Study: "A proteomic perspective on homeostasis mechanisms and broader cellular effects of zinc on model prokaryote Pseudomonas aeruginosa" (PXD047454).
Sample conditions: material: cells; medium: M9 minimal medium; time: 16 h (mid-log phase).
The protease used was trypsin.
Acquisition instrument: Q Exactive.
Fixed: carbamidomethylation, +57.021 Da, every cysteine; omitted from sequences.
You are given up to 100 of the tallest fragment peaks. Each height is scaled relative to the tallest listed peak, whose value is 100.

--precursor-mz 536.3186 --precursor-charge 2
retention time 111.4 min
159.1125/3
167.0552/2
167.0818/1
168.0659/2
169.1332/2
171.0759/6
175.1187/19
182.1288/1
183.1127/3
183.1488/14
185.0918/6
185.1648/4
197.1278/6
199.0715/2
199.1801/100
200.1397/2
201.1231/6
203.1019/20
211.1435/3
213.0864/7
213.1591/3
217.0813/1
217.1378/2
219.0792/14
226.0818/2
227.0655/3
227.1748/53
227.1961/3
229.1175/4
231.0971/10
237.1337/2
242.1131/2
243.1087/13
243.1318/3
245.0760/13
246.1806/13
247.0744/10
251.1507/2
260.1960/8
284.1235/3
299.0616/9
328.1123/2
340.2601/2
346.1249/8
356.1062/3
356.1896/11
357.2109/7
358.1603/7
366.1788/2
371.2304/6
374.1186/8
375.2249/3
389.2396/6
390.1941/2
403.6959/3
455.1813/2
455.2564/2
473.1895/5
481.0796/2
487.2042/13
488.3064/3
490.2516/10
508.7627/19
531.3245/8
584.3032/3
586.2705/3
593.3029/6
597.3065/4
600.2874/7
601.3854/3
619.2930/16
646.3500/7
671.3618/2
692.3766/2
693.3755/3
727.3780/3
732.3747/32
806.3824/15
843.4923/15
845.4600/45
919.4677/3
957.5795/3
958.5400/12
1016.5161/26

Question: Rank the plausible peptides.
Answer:
#1 ILIIEDEVK - 99%

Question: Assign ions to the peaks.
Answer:
- a2, 199.1801
- b2, 227.1748
- y7, 845.4600
- y6, 732.3747
- y5, 619.2930
- internal ED, 245.0760
- y2, 246.1806
- internal IEDE, 487.2042
- y8, 958.5400
- y4, 490.2516
- internal EDE, 374.1186
- internal IED, 358.1603
- y3-H2O, 357.2109
- internal EV-CO, 201.1231
- internal EDEV, 473.1895
- internal EV, 229.1175
- internal ED-H2O, 227.0655
- internal IE, 243.1318
- y3, 375.2249
- internal EDE-H2O, 356.1062
- b3, 340.2601
- internal ED-CO, 217.0813

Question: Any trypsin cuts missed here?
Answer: Count: 0.

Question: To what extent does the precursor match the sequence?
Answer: Referenced to the computed m/z of 536.3184, the error is +0.3 ppm.

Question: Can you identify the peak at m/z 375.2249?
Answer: The ion at m/z 375.2249 is y3, corresponding to the last 3 residues (EVK), charge 1+.